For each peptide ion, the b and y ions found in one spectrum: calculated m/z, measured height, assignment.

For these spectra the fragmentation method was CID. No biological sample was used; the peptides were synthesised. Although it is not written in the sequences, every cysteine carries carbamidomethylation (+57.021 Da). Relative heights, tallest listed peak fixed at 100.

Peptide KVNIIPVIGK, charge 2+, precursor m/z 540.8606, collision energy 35
204.134 23 y2
228.171 11 b2
257.173 1 y5²⁺
317.218 20 y3
333.221 2 b6²⁺
342.214 4 b3
370.257 1 y7²⁺
382.755 1 b7²⁺
416.287 2 y4
427.279 7 y8²⁺
439.297 3 b8²⁺
455.298 11 b4
467.808 1 b9²⁺
476.813 2 y9²⁺
513.340 80 y5
568.382 31 b5
626.424 52 y6
665.434 1 b6
739.508 21 y7
764.503 28 b7
853.551 100 y8
877.587 35 b8
934.608 10 b9
952.619 65 y9

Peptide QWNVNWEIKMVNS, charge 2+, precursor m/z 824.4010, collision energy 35
315.145 11 b2
319.161 5 y3
346.194 1 y6²⁺
429.188 11 b3
450.202 14 y4
528.257 17 b4
578.297 100 y5
599.804 9 b9²⁺
610.311 3 y10²⁺
642.299 18 b5
665.324 44 b10²⁺
667.332 6 y11²⁺
691.381 42 y6
714.858 57 b11²⁺
760.372 16 y12²⁺
771.880 54 b12²⁺
820.423 1 y7
828.379 7 b6
957.421 21 b7
1006.503 37 y8
1070.505 63 b8
1120.546 61 y9
1198.600 21 b9
1219.614 15 y10
1329.641 19 b10
1333.657 30 y11
1428.709 64 b11
1542.752 1 b12

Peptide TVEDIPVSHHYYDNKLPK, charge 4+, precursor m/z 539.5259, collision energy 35
162.453 1 y4³⁺
179.128 1 y3²⁺
200.467 3 y5³⁺
201.123 58 b2
243.176 2 y4²⁺
244.166 6 y2
293.164 1 y7³⁺
300.197 22 y5²⁺
330.166 6 b3
347.519 1 y8³⁺
357.250 5 y3
372.521 2 b10³⁺
393.205 3 y9³⁺
439.243 7 y7²⁺
445.193 10 b4
467.902 7 y11³⁺
481.230 4 b12³⁺
485.345 14 y4
489.748 7 b9²⁺
500.925 4 y12³⁺
519.572 14 b13³⁺
533.276 22 y13³⁺
557.586 3 b14³⁺
558.277 13 b5
558.278 13 b10²⁺
570.970 77 y14³⁺
589.304 6 y9²⁺
599.388 5 y5
600.285 4 b15³⁺
609.313 28 y15³⁺
637.979 4 b16³⁺
639.809 1 b11²⁺
655.330 8 b6
657.833 5 y10²⁺
670.330 7 b17³⁺
685.350 28 y17³⁺
701.349 20 y11²⁺
714.414 4 y6
721.341 2 b12²⁺
750.883 9 y12²⁺
754.398 1 b7
778.854 40 b13²⁺
799.410 100 y13²⁺
835.876 2 b14²⁺
841.430 1 b8
855.952 10 y14²⁺
877.478 3 y7
899.923 1 b15²⁺
913.465 4 y15²⁺
956.465 1 b16²⁺
977.987 1 y16²⁺
978.489 1 b9
1027.521 1 y17²⁺
1040.541 1 y8
1115.548 1 b10
1177.600 1 y9

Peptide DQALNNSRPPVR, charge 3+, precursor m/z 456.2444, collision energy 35
175.119 1 y1
186.124 1 y3²⁺
234.650 1 y4²⁺
244.093 13 b2
312.701 1 y5²⁺
315.130 5 b3
356.217 1 y6²⁺
371.240 1 y3
413.238 1 y7²⁺
428.214 2 b4
468.293 3 y4
470.260 10 y8²⁺
498.746 1 b9²⁺
526.802 29 y9²⁺
542.257 1 b5
562.320 100 y10²⁺
596.807 1 b11²⁺
624.394 1 y5
656.300 1 b6
711.426 1 y6
743.332 1 b7
825.469 1 y7
899.433 1 b8

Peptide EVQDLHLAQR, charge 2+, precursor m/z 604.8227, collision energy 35
175.119 10 y1
229.118 3 b2
303.178 19 y2
357.177 5 b3
369.224 12 y6²⁺
374.215 56 y3
418.219 1 b7²⁺
426.738 6 y7²⁺
472.204 9 b4
487.299 65 y4
490.767 44 y8²⁺
517.767 1 b9²⁺
540.301 29 y9²⁺
585.288 7 b5
624.358 100 y5
722.347 19 b6
737.442 35 y6
835.431 21 b7
852.469 38 y7
906.468 17 b8
980.527 18 y8
1034.526 23 b9